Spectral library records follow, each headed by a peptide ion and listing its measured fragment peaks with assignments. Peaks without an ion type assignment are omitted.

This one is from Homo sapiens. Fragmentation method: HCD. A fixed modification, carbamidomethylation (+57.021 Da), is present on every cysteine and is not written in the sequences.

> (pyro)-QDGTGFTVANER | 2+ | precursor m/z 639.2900
120.081[424] immonium F
131.081[38] internal GT-CO
159.077[56] internal GT
175.119[266] y(1)
249.122[42] internal FT
304.161[60] y(2)
367.124[553] b(4)-H2O
385.136[138] b(4)
418.205[212] y(3)
424.147[622] b(5)-H2O
442.159[122] b(5)
472.217[50] y(4)-NH3
489.242[913] y(4)
588.309[455] y(5)
672.265[59] b(7)-H2O
689.358[999] y(6)
836.427[178] y(7)
893.451[151] y(8)
Probability correct: 99%

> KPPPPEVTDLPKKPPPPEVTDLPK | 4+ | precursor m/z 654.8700
129.103[999] y(1)-H2O
130.087[50] y(1)-NH3
147.113[168] y(1)
208.145[56] b(2)-H2O
209.129[117] b(2)-NH3
226.155[529] b(2)
244.165[315] y(2)
323.209[114] b(3)
326.171[46] internal PEV
357.250[125] y(3)
449.748[66] y(8)^2
498.273[67] y(9)^2
514.968[46] y(14)^3
542.246[46] internal PEVTD
546.802[62] y(10)^2
595.325[414] y(11)^2
639.294[154] internal PPEVTD
650.365[154] b(12)^2
765.418[49] y(21)^3
801.439[48] y(7)
898.491[348] y(8)
961.510[83] b(9)
995.536[131] y(9)
1074.580[45] b(10)
1092.597[65] y(10)
1189.646[319] y(11)
Probability correct: 98%

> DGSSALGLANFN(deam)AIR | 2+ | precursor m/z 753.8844
120.081[84] immonium F
159.077[55] internal SA
175.119[257] y(1)
242.077[102] b(3)-H2O
260.088[66] b(3)
329.109[126] b(4)-H2O
359.240[999] y(3)
400.146[213] b(5)-H2O
418.157[131] b(5)
474.267[214] y(4)
621.338[91] y(5)
735.380[161] y(6)
806.415[451] y(7)
919.501[159] y(8)
976.520[830] y(9)
1089.604[278] y(10)
1160.634[58] y(11)
Probability correct: 99%